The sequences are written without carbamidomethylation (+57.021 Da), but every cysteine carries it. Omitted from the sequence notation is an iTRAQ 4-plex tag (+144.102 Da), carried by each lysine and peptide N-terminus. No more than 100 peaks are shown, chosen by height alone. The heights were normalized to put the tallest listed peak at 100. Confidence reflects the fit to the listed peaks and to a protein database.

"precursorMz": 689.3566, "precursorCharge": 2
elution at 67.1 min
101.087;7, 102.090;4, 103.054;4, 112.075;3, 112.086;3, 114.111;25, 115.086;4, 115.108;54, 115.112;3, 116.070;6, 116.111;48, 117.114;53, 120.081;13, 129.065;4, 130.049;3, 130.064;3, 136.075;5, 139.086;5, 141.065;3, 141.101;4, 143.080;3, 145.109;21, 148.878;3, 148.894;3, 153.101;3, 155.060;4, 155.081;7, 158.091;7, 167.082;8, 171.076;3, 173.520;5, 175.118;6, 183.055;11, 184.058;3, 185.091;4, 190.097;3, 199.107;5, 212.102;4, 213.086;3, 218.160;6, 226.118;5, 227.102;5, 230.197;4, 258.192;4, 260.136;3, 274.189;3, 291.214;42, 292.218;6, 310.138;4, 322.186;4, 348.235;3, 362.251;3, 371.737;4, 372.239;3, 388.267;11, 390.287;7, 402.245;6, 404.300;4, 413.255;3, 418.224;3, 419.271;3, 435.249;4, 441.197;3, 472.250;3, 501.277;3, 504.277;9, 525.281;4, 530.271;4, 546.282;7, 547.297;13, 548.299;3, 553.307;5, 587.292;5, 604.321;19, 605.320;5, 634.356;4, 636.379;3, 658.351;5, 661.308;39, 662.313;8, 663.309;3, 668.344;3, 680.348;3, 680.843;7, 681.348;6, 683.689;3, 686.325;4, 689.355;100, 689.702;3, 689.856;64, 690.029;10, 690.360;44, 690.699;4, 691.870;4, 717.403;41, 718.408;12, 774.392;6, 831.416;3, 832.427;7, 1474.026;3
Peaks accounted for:
mz,ion
112.086,immonium R-NH3
114.111,reporter ion
115.108,reporter ion
115.112,reporter ion
116.111,reporter ion
117.114,reporter ion
120.081,immonium F
145.109,whole tag
158.091,y_1-NH3
175.118,y_1
212.102,GPG internal
226.118,PGA internal
230.197,a_1
258.192,b_1
322.186,y_2
418.224,b_2
530.271,y_5-NH3
546.282,b_3
547.297,y_5
548.299,y_5 isotope
587.292,y_6-NH3
604.321,y_6
605.320,y_6 isotope
661.308,b_4
662.313,b_4 isotope
680.348,parent-H2O(2+)
680.843,parent-NH3(2+)
681.348,parent-NH3(2+) isotope
689.355,parent(2+)
689.856,parent(2+) isotope
690.360,parent(2+) 2nd isotope
717.403,y_7
718.408,y_7 isotope
774.392,b_5
831.416,b_6
832.427,y_8
Sequence: LCQDLGPGAFR (confident)
PTMs: only the fixed ones
Chemical formula: C57[13C]3H96N17[15N]O17S
Precursor mass error: -0.4 ppm
Explained intensity: 67%
Cleavages seen: 8 of 10
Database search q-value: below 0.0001
Protein match: Alpha-2-antiplasmin (SERPINF2, P08697)
Species: Homo sapiens
Measured neutral mass: 1376.699 Da
Order not fixed by the main ion series: P7-A9

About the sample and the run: Sample species: Homo sapiens. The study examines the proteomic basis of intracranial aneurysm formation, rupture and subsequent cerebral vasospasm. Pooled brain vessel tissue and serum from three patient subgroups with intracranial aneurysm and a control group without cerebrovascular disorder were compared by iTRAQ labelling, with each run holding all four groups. Digested with trypsin. Tandem mass spectra were obtained on LTQ Orbitrap by means of HCD fragmentation.